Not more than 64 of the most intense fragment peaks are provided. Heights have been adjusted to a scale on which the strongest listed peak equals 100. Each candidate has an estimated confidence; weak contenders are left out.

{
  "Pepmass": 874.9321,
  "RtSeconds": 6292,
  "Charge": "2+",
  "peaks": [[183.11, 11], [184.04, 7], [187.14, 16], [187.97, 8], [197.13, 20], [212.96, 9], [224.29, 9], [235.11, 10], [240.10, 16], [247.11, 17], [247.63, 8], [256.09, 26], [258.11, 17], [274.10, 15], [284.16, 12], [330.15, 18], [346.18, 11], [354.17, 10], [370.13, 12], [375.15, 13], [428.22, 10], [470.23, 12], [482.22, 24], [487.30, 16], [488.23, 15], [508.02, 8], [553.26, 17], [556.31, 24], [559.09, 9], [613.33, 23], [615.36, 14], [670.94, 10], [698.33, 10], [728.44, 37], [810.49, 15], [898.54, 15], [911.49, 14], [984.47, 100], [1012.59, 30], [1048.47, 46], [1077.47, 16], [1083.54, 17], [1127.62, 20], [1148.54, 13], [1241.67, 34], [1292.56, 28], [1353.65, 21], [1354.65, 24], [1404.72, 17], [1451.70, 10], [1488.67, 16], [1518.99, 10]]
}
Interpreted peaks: {"b(3)-18": 256.09, "b(3)": 274.10, "y(4)": 487.30, "y(5)": 615.36, "y(6)": 728.44, "y(8)": 898.54, "y(9)": 1012.59, "y(10)": 1127.62, "y(11)": 1241.67, "y(12)": 1404.72}
Interpretation: GSEAYNDNGILQQAIR [99%]
Mods: none; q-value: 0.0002; Termini: one end was not made by the enzyme

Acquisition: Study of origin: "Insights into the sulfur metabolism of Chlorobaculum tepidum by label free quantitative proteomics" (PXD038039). Organism: Chlorobaculum tepidum TLS. Experimental condition: material: whole cell lysate; time: 20 hours post incubation. Protease: trypsin. Fragmented by HCD.